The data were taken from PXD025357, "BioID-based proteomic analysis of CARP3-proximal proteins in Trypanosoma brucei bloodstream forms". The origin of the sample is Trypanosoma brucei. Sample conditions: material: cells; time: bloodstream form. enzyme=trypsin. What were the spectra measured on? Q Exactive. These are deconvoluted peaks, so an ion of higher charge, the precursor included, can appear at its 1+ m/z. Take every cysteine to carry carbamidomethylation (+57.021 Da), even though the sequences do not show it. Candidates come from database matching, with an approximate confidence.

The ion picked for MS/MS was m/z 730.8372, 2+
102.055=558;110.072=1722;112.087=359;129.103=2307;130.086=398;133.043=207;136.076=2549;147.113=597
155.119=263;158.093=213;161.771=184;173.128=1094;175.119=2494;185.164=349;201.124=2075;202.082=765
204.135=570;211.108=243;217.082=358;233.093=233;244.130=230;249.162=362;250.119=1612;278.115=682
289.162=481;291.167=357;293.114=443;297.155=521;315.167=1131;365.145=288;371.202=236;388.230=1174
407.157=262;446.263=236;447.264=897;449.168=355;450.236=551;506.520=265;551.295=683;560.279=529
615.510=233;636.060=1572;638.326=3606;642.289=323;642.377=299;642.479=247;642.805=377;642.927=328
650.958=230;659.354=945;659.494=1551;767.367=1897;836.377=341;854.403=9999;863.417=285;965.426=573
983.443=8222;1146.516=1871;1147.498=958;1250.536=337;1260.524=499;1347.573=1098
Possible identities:
1. LSNYESESYVNR, very high, 99%
PTMs: none
Chemical formula: C62H93N17O24
Precursor error: +1.3 ppm
Intensity explained: 70%
Measured neutral mass: 1459.660 Da
Termini: one end was not made by the enzyme
Assigned peaks: y1 (175.119) | y2 (289.162) | y3 (388.230) | y4 (551.295) | y5 (638.326) | y6 (767.367) | y7 (854.403) | y8 (983.443) | y9 (1146.516) | y11 (1347.573) | b2 (201.124) | b3 (315.167) | y1-NH3 (158.093) | y3-NH3 (371.202) | y8-H2O (965.426) | b3-H2O (297.155) | a2 (173.128) | SN internal (202.082) | ES internal (217.082) | NY-CO internal (250.119) | NY internal (278.115) | YE internal (293.114) | SNY internal (365.145) | NYE internal (407.157) | imm E (102.055) | imm R-NH3 (112.087) | imm Y (136.076)